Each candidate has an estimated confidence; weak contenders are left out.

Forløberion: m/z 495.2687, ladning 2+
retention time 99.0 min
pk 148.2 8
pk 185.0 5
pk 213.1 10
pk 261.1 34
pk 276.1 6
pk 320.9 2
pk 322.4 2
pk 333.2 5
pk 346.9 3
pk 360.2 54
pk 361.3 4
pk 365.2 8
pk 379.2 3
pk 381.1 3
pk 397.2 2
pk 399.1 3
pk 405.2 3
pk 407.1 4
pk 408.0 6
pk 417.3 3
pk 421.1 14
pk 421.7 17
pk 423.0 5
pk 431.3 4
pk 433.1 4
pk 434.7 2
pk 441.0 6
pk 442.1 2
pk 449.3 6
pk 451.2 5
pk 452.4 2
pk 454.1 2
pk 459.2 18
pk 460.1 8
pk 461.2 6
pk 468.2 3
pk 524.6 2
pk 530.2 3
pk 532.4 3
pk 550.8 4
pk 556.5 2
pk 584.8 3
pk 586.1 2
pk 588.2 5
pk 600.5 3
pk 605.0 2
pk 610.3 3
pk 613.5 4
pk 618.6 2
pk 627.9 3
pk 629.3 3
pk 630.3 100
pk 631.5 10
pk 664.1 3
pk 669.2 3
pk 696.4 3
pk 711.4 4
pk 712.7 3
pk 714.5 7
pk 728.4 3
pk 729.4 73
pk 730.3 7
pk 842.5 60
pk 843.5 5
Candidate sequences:
  FQPSGLVLE (confidence 0.98)
Precursor error: -0.1 ppm | Protein: Probable proteasome subunit alpha type-6 (SPAC6G10.04c, O14250) | Protein positions: 147-155 | Protein's organism: Schizosaccharomyces pombe | Observed mass: 988.523 Da | Order taken from the database: P3-S4, G5-L6
Matched peaks: 148.2: y1 +E, 261.1: y2 +L, 360.2: y3 +V, 530.2: y5 +GL, 714.5: y7 +PS, 842.5: y8 +Q, 276.1: b2 +FQ, 630.3: b6, 729.4: b7 +V, 696.4: y7-H2O, 711.4: b7-H2O, 361.3: y3 isotope, 631.5: b6 isotope, 730.3: b7 isotope, 843.5: y8 isotope

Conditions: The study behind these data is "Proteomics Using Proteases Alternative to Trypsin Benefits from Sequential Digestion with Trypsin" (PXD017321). Organism: Schizosaccharomyces pombe OY26. The sample: strain: oy26; material: whole cell lysate; extract: in-gel digest with GluC. Peptides were generated by digestion with Glu-C. For these measurements the instrument was LTQ Orbitrap Elite and fragmentation was done by CID. Expect fragment mass errors of up to 0.5 m/z.